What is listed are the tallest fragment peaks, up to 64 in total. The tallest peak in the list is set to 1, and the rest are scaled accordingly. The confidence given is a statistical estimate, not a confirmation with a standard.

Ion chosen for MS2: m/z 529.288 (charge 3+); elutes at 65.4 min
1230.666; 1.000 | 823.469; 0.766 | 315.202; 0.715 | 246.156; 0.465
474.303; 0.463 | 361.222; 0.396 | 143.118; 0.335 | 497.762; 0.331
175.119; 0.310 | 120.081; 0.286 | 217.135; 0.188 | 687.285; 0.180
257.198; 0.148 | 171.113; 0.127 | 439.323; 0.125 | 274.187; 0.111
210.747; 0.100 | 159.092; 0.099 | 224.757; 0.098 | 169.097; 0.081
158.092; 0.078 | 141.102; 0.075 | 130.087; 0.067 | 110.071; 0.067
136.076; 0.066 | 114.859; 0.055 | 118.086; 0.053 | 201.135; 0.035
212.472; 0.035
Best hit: GIGQPFYHLLVDAR (confidence 90%)
Mods: none; Formula: C74H112N20O19; Monoisotopic mass: 1584.8413 Da; Matched intensity: 51%; Bond coverage: 5 of 13; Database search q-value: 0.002; Neutral mass: 1584.842 Da; Order not fixed by the main ion series: G1-I2, G3-Q4, P5-Y7, H8-D12
Assignments: 110.071 immonium H; 120.081 immonium F; 136.076 immonium Y; 143.118 a2; 158.092 y1-NH3; 171.113 b2; 175.119 y1; 246.156 y2; 823.469 y7; 1230.666 y10

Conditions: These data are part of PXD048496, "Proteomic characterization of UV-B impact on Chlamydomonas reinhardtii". The sample was prepared from Chlamydomonas reinhardtii. Sample details: material: cells, membrane-enriched pellet; treatment: control (UV-B blocked); time: 16 h; medium: High Salt Medium. The digest was prepared with trypsin. Acquired on Q Exactive HF.